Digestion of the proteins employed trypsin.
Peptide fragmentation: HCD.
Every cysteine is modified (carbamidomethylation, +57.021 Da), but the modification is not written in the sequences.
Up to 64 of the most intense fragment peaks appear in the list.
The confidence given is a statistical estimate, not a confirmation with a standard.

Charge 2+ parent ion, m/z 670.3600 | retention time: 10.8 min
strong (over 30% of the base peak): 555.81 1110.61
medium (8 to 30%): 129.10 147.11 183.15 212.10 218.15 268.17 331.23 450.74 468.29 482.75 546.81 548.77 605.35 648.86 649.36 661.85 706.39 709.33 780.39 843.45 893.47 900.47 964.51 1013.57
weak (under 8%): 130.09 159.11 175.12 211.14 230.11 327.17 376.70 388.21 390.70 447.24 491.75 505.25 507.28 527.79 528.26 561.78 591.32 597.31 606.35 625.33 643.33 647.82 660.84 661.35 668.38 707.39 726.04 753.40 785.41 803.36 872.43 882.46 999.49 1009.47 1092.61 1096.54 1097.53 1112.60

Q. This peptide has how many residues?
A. Its length is 12 residues.

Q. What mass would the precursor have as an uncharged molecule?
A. Computed: 1338.705 Da. Method: (m/z − 1.00728) × 2.

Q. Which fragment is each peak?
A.
129.10 → y1-H2O
130.09 → y1-NH3
147.11 → y1
183.15 → int. PL-CO
211.14 → int. PL
212.10 → b2-H2O
218.15 → y2
230.11 → b2
268.17 → int. PLG
327.17 → b3
331.23 → y3
450.74 → y8 2+
468.29 → y4
505.25 → b9 2+
507.28 → y9 2+
546.81 → y10-H2O 2+
555.81 → y10 2+
561.78 → b10 2+
597.31 → b11 2+
605.35 → y5
643.33 → int. PLGHTH
661.35 → precursor-H2O 2+
661.85 → precursor-NH3 2+
706.39 → y6
843.45 → y7
872.43 → b8
882.46 → y8-H2O
900.47 → y8
1013.57 → y9
1092.61 → y10-H2O
1110.61 → y10

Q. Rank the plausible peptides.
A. [Carbamyl]-SVPLGHTHHLAK (0.90)

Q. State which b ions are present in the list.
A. b2, b3, b8, b9, b10 and b11.